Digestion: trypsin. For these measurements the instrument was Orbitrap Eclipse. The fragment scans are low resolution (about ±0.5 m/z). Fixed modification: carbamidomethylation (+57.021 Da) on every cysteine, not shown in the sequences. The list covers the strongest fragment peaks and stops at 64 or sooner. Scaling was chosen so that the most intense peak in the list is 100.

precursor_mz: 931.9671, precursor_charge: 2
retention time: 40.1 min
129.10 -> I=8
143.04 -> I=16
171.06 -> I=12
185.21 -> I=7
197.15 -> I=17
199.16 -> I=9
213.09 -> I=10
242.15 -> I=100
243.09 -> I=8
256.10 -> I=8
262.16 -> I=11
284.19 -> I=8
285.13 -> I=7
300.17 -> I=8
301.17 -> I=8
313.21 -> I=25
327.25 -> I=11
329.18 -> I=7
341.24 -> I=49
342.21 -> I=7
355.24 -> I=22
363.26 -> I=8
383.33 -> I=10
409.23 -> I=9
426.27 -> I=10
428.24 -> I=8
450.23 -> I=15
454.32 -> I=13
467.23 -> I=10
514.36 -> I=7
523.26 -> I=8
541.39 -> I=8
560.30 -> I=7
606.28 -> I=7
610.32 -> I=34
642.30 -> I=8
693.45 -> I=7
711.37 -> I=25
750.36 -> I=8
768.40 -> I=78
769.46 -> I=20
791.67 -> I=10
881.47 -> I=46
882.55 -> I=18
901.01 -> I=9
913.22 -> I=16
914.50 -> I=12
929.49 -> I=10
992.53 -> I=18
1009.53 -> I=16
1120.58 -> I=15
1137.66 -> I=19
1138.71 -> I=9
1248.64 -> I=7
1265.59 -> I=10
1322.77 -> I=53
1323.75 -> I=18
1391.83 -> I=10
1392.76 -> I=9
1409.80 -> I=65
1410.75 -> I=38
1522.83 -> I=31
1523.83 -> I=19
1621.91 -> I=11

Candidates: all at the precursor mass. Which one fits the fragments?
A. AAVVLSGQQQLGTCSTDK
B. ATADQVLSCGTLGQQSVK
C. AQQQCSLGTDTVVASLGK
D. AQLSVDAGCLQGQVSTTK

(A)

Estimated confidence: high
Peak identities: 129.10 is y1-H2O+ | 143.04 is b2+ | 242.15 is b3+ | 262.16 is y2+ | 313.21 is a4+ | 341.24 is b4+ | 363.26 is y3+ | 450.23 is y4+ | 454.32 is b5+ | 523.26 is b6-H2O+ | 541.39 is b6+ | 560.30 is y10-H2O++ | 610.32 is y5+ | 693.45 is y6-H2O+ | 711.37 is y6+ | 750.36 is y7-H2O+ | 768.40 is y7+ | 769.46 is y7+ isotope | 881.47 is y8+ | 882.55 is y8+ isotope | 992.53 is y9-NH3+ | 1009.53 is y9+ | 1120.58 is y10-NH3+ | 1137.66 is y10+ | 1138.71 is y10+ isotope | 1248.64 is y11-NH3+ | 1265.59 is y11+ | 1322.77 is y12+ | 1323.75 is y12+ isotope | 1409.80 is y13+ | 1410.75 is y13+ isotope | 1522.83 is y14+ | 1523.83 is y14+ isotope | 1621.91 is y15+